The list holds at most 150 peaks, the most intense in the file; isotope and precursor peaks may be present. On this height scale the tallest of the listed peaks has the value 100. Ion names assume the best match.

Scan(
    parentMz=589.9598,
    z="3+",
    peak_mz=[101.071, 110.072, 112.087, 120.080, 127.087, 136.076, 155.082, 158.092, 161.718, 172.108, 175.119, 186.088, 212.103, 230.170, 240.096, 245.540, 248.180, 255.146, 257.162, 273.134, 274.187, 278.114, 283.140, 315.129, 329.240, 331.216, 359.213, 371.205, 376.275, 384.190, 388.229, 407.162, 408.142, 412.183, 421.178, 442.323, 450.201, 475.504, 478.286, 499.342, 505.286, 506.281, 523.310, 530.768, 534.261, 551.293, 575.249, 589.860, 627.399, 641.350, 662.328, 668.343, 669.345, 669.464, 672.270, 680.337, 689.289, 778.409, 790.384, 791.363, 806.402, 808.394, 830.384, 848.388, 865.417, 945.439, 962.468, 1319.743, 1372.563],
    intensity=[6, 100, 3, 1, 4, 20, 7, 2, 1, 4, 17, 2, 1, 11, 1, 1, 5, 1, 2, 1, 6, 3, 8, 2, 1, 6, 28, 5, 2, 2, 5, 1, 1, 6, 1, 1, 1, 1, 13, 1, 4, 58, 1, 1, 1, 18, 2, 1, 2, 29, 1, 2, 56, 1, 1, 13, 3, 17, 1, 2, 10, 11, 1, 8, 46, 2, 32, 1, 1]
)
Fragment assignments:
- 101.071: Imm-Q
- 110.072: Imm-H
- 112.087: Imm-R-NH3
- 120.080: Imm-F
- 127.087: PG-CO internal
- 136.076: Imm-Y
- 155.082: PG internal
- 158.092: y1-NH3
- 175.119: y1
- 186.088: GQ internal
- 230.170: cleaved tag
- 257.162: y2-NH3
- 274.187: y2
- 278.114: YN internal
- 283.140: PGQ internal
- 315.129: GQE internal
- 331.216: a1
- 359.213: b1
- 371.205: y3-NH3
- 388.229: y3
- 412.183: PGQE internal
- 478.286: a2
- 506.281: b2
- 551.293: y4
- 575.249: PGQEY internal
- 641.350: a3
- 662.328: y5-H2O
- 669.345: b3
- 680.337: y5
- 689.289: PGQEYN internal
- 778.409: a4
- 790.384: y6-H2O
- 791.363: y6-NH3
- 806.402: b4
- 808.394: y6
- 848.388: y7-NH3
- 865.417: y7
- 945.439: y8-NH3
- 962.468: y8
Best match: [TMT6plex]-EFYHPGQEYNVR
ID confidence: 99%
Modified residues: a TMT 6/10/11-plex tag on the N-terminus | Chemical formula: C78[13C]4H115N20[15N]O23 | Theoretical neutral mass: 1766.8579 Da | Bonds covered: 11 of 11 | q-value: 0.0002

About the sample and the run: Source organism: Homo sapiens. Kinobeads competition pull-down with PARP inhibitors (olaparib, talazoparib, niraparib) in a lysate mix of human cell lines and placenta, in a 9-point dose-response with TMT quantification. The aim is to find kinase off-targets of each inhibitor. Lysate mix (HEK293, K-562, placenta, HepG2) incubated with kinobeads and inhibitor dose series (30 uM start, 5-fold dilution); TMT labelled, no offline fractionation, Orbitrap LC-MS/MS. Sample conditions: material: lysate mix of HEK293, K-562, HepG2 cells and placenta; method: kinobeads pull-down, TMT labelled. The protein sample was treated with trypsin for digestion.